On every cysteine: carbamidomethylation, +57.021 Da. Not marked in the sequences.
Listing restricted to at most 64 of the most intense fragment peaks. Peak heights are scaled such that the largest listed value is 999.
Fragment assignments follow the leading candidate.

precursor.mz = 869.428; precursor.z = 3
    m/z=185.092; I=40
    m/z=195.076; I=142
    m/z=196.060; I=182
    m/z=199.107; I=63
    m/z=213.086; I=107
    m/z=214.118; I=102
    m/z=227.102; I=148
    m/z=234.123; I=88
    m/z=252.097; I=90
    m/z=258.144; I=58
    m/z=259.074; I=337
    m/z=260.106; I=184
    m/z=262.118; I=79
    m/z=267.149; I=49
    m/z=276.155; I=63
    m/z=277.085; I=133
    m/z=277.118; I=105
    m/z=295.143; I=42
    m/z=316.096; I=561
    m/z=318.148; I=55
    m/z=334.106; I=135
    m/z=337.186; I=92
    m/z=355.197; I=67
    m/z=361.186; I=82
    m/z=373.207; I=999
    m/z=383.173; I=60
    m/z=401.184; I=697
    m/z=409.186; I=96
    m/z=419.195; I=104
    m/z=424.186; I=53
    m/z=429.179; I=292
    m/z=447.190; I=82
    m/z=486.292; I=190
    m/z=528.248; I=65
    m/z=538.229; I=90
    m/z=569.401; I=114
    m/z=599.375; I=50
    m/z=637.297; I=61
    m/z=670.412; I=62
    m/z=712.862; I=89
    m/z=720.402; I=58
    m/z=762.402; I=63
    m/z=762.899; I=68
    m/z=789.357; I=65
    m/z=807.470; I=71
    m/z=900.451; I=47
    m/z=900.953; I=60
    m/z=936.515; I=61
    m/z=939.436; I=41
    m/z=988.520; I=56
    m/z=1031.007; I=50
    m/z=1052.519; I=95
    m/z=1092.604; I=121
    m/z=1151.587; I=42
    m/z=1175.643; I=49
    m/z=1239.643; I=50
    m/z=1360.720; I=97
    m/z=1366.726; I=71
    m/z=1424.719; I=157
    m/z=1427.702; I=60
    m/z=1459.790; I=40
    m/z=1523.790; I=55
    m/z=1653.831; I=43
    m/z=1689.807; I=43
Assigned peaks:
199.107 → int. PE-CO
213.086 → b2-CH4SO+
214.118 → int. VN
227.102 → int. PE
234.123 → int. NF-CO
258.144 → y2-H2O+
259.074 → b2-H2O+
262.118 → int. NF
267.149 → int. FF-CO
276.155 → y2+
277.085 → b2+
277.118 → int. FE
295.143 → int. FF
316.096 → b3-H2O+
318.148 → int. M(ox)GI
334.106 → b3+
355.197 → y3-H2O+
361.186 → int. VNF
373.207 → y3+
409.186 → int. NFF
419.195 → a4+
424.186 → int. FFE
429.179 → b4-H2O+
447.190 → b4+
486.292 → y4+
528.248 → b5-H2O+
538.229 → int. NFFE
599.375 → y5+
670.412 → y6+
712.862 → y13++
762.402 → y14++
762.899 → y14++ iso1
789.357 → b7-H2O+
807.470 → y7+
900.451 → y16++
900.953 → y16++ iso1
936.515 → y8+
1031.007 → y18++
1092.604 → y10+
1175.643 → y11-CH4SO+
1239.643 → y11+
1360.720 → y13-CH4SO+
1424.719 → y13+
1459.790 → y14-CH4SO+
1523.790 → y14+
Proposed sequence: EM(ox)GIVNFFEVGQM(ox)GVEHALLPEK (secure)
Mods: oxidation on M2 and oxidation on M13; Monoisotopic mass: 2605.2556 Da; Backbone bonds with an ion: 16 of 22; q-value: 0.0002; Organism: Acetivibrio thermocellus; Precursor neutral mass: 2605.262 Da

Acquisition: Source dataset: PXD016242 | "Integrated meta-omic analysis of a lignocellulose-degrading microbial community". The sample: organism: SEM1b microbial consortium (Ruminiclostridium thermocellum, Coprothermobacter proteolyticus, Methanothermobacter thermautotrophicus and others); material: cells from culture; medium: spruce cellulose medium; time: 18 h. The peptides result from digestion with trypsin. Recorded with HCD fragmentation (instrument: Q Exactive).